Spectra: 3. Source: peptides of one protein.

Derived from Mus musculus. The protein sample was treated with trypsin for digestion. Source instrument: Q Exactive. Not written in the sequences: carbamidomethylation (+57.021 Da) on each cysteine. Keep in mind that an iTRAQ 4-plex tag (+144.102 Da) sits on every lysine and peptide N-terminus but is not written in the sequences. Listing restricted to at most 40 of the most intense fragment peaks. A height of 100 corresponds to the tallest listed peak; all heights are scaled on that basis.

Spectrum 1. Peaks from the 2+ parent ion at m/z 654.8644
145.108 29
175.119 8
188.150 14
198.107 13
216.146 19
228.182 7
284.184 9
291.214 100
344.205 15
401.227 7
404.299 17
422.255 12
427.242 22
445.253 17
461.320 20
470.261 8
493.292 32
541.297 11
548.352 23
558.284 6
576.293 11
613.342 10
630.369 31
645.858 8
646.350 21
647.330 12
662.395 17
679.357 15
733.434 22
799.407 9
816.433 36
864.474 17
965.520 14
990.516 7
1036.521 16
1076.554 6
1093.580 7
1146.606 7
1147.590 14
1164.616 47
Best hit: AQTMANSGIK (confidence 99%)
Fragment annotation: 145.108 [whole tag]; 188.150 [a1]; 216.146 [b1]; 291.214 [y1]; 344.205 [b2]; 404.299 [y2]; 427.242 [b3-18]; 445.253 [b3]; 461.320 [y3]; 548.352 [y4]; 558.284 [b4-18]; 576.293 [b4]; 645.858 [parent-18^2+]; 646.350 [parent-17^2+]; 647.330 [b5]; 662.395 [y5]; 733.434 [y6]; 864.474 [y7]; 965.520 [y8]; 1076.554 [y9-17]; 1093.580 [y9]

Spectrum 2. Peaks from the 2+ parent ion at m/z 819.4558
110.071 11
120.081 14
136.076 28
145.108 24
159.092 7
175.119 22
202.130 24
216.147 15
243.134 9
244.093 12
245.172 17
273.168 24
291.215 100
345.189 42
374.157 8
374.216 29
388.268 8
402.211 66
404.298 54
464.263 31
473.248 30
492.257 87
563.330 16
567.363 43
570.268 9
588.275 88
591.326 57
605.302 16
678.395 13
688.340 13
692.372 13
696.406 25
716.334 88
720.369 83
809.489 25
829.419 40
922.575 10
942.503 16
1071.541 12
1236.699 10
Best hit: GAEADQIIEYLK (confidence 99%)
Fragment annotation: 136.076 [Y immonium]; 145.108 [whole tag]; 202.130 [b1]; 243.134 [int. IE]; 244.093 [int. DQ]; 245.172 [a2]; 273.168 [b2]; 291.215 [y1]; 374.216 [a3]; 402.211 [b3]; 404.298 [y2]; 473.248 [b4]; 567.363 [y3]; 570.268 [b5-18]; 588.275 [b5]; 678.395 [y4-18]; 688.340 [a6]; 696.406 [y4]; 716.334 [b6]; 809.489 [y5]; 829.419 [b7]; 922.575 [y6]; 942.503 [b8]; 1071.541 [b9]; 1236.699 [y9]

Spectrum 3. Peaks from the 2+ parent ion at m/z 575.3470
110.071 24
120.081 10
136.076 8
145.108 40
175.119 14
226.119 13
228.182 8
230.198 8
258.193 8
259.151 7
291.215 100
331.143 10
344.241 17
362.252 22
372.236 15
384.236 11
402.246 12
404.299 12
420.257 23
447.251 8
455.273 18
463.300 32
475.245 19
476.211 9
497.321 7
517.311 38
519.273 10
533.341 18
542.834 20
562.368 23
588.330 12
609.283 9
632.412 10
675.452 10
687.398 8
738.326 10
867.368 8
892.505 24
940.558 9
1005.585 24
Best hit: IGCIVTAK (confidence 99%)
Fragment annotation: 145.108 [whole tag]; 230.198 [a1]; 258.193 [b1]; 291.215 [y1]; 331.143 [int. GCI]; 344.241 [y2-18]; 362.252 [y2]; 447.251 [a3]; 463.300 [y3]; 475.245 [b3]; 562.368 [y4]; 588.330 [b4]; 675.452 [y5]; 687.398 [b5]; 892.505 [y7]

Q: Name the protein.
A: Aminoacyl tRNA synthase complex-interacting multifunctional protein 1 (Aimp1, P31230).

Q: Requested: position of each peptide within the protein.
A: GAEADQIIEYLK (15-26), IGCIVTAK (157-164), AQTMANSGIK (301-310).

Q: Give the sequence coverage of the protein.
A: 30 of 310 residues (10%).